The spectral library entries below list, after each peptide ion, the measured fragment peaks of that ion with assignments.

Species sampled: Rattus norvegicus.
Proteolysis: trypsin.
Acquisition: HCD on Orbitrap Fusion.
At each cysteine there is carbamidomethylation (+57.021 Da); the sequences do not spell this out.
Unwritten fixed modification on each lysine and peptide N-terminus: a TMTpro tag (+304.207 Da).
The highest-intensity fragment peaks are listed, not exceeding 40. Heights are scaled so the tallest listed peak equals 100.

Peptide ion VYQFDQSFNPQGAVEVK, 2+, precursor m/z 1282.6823
{138.055, 29.2%}
{173.497, 32.7%}
{173.502, 87.5%}
{179.170, 9.8%}
{186.076, 8.7%}
{204.087, 22.5%}
{230.170, 44.6%}
{233.180, 21.5%}
{292.129, 9.0%} "int. YQ"
{305.215, 52.8%} "tag ion"
{337.150, 8.5%}
{354.177, 12.1%} "int. PQGA"
{376.287, 24.0%} "a1"
{388.288, 12.8%}
{404.283, 100.0%} "b1"
{451.320, 81.7%} "y1"
{539.350, 10.3%} "a2"
{548.371, 12.8%}
{550.388, 44.5%} "y2"
{567.346, 26.8%} "b2"
{667.409, 10.8%} "a3"
{679.430, 47.5%} "y3"
{695.404, 36.5%} "b3"
{778.500, 14.0%} "y4"
{842.472, 14.9%} "b4"
{850.537, 9.5%}
{906.556, 19.8%} "y6"
{907.562, 21.2%} "y6 13C"
{957.501, 20.5%} "b5"
{958.502, 24.5%} "b5 13C"
{975.527, 10.9%}
{1085.553, 9.8%} "b6"
{1087.563, 9.3%}
{1113.659, 7.9%} "y8-H2O"
{1131.670, 25.2%} "y8"
{1133.675, 23.0%}
{1173.591, 9.8%}
{1245.708, 11.1%} "y9"
{1434.708, 15.6%}
{1690.009, 8.3%}
Estimated confidence: very strong, 99%

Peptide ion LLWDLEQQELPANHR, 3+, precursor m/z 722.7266
{120.081, 9.5%}
{158.092, 8.1%} "y1-NH3"
{159.092, 14.1%} "imm W"
{175.119, 37.6%} "y1"
{201.123, 9.1%}
{212.103, 12.8%}
{230.170, 11.7%}
{239.114, 10.8%}
{240.098, 36.8%} "int. EQ-H2O"
{241.082, 8.2%}
{258.108, 11.6%} "int. EQ"
{285.087, 10.1%}
{297.659, 8.7%} "y5++"
{302.113, 11.5%} "int. WD"
{305.214, 16.3%} "tag ion"
{312.177, 7.9%} "y2"
{323.225, 6.6%}
{351.129, 7.4%}
{368.156, 7.4%}
{369.140, 10.3%}
{390.303, 20.4%} "a1"
{392.204, 6.9%}
{409.194, 7.7%} "y3-NH3"
{418.298, 79.4%} "b1"
{438.712, 11.3%}
{451.320, 19.8%}
{474.231, 7.9%}
{497.258, 10.2%} "y4"
{531.382, 80.9%} "b2"
{534.279, 8.3%}
{577.284, 14.5%} "y5-NH3"
{594.310, 90.3%} "y5"
{632.430, 7.2%}
{707.394, 28.2%} "y6"
{717.462, 13.0%} "b3"
{832.488, 100.0%} "b4"
{836.438, 18.2%} "y7"
{945.573, 16.8%} "b5"
{964.496, 11.0%} "y8"
{1074.616, 12.6%} "b6"
Estimated confidence: very strong, 99%

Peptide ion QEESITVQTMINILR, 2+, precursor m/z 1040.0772
{175.119, 45.2%} "y1"
{197.128, 15.8%}
{230.170, 34.7%}
{233.180, 15.4%}
{301.557, 26.2%}
{305.214, 43.6%} "tag ion"
{405.277, 16.5%} "a1"
{418.298, 24.0%}
{433.273, 46.1%} "b1"
{451.320, 100.0%}
{452.282, 18.7%}
{498.302, 18.2%} "y4-NH3"
{509.765, 30.3%}
{562.315, 16.0%} "b2"
{564.404, 25.4%}
{565.281, 60.7%}
{576.330, 18.5%}
{621.823, 21.6%}
{657.341, 24.5%}
{659.440, 32.5%}
{691.358, 23.1%} "b3"
{750.470, 16.6%}
{777.406, 16.4%}
{778.389, 40.2%} "b4"
{860.499, 23.2%} "y7"
{863.479, 17.1%} "a5"
{864.438, 15.7%}
{873.462, 16.3%} "b5-H2O"
{891.475, 16.4%} "b5"
{974.508, 20.1%} "b6-H2O"
{988.557, 27.4%} "y8"
{1087.627, 16.5%} "y9"
{1188.673, 26.1%} "y10"
{1388.787, 32.4%} "y12"
{1646.870, 17.3%} "y14"
{1901.975, 25.4%}
{1918.004, 26.7%}
{1919.006, 47.6%}
{1923.018, 28.6%}
{1924.019, 49.5%}
Estimated confidence: very strong, 99%